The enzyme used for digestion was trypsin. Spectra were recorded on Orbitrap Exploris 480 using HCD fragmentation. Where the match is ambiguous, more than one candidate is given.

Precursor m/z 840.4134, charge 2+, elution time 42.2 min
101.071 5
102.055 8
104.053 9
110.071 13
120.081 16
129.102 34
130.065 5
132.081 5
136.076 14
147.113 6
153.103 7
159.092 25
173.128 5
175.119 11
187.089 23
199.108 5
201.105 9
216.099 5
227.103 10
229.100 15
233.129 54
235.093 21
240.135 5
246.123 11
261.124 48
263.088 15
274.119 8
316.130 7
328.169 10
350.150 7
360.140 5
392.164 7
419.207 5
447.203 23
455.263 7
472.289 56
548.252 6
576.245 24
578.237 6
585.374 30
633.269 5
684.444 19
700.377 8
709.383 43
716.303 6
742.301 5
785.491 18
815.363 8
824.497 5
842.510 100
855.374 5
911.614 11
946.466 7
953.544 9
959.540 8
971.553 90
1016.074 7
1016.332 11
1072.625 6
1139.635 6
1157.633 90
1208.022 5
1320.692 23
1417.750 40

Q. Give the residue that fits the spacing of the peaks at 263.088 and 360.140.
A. The gap comes to 97.052. The residue that fits is proline (P), residue mass 97.053.

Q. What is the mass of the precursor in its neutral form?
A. First m/z − 1.00728, then × 2: 1678.812 Da.

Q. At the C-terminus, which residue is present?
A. That is arginine (R).

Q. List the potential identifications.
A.
* MMPYWEGTVLPSLR (90%)

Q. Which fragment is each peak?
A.
| m/z | ion |
|---|---|
| 102.055 | E immonium |
| 104.053 | M immonium |
| 136.076 | Y immonium |
| 159.092 | W immonium |
| 175.119 | y1 |
| 201.105 | int. MP-CO |
| 229.100 | int. MP |
| 233.129 | int. PY-CO |
| 235.093 | a2 |
| 261.124 | int. PY |
| 263.088 | b2 |
| 316.130 | int. WE |
| 350.150 | int. YW |
| 360.140 | b3 |
| 392.164 | int. MPY |
| 447.203 | int. PYW |
| 455.263 | y4-NH3 |
| 472.289 | y4 |
| 576.245 | int. PYWE |
| 585.374 | y5 |
| 633.269 | int. PYWEG |
| 684.444 | y6 |
| 700.377 | y12-H2O++ |
| 709.383 | y12++ |
| 785.491 | y7 |
| 824.497 | y8-H2O |
| 842.510 | y8 |
| 953.544 | y9-H2O |
| 971.553 | y9 |
| 1139.635 | y10-H2O |
| 1157.633 | y10 |
| 1320.692 | y11 |
| 1417.750 | y12 |

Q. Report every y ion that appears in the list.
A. y1, y4, y5, y6, y7, y8, y9, y10, y11 and y12.